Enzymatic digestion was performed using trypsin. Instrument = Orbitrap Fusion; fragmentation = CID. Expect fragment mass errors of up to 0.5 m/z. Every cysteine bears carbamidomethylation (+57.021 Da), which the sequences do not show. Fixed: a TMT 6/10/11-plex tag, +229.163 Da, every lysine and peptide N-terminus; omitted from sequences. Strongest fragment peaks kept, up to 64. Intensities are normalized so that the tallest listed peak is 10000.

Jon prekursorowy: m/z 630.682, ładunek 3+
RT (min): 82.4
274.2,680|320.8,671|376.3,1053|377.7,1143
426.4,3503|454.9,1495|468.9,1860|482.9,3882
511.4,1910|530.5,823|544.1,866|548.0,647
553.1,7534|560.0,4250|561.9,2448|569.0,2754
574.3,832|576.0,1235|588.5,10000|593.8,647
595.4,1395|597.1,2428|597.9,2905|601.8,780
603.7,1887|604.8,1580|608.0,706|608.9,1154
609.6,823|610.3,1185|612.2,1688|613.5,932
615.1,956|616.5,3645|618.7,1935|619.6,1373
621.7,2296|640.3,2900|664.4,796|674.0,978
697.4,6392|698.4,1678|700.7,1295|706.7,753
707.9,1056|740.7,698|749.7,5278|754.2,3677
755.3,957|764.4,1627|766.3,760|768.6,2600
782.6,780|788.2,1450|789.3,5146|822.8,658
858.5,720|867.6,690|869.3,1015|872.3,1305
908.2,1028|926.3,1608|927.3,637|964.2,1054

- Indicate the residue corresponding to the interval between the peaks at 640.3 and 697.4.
  Measured gap 57.1 versus residue mass 57.0: a match to glycine (G).

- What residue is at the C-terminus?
  That is arginine (R).

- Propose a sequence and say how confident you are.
  HEEEPLGTAGPLALAR 99%

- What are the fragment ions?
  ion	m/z
y6	640.3
y6²⁺	320.8
y7	697.4
y12²⁺	569.0
b4	754.2
b4²⁺	377.7
b6²⁺	482.9
b8²⁺	561.9
b13²⁺	766.3
b14²⁺	822.8
b15²⁺	858.5
b9-H2O²⁺	588.5
b5²⁺ or y9-H2O²⁺	426.4
b7²⁺ or y11-H2O²⁺	511.4
y7 M+1	698.4
b4 M+1	755.3

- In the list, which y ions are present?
  y6, y7 and y12.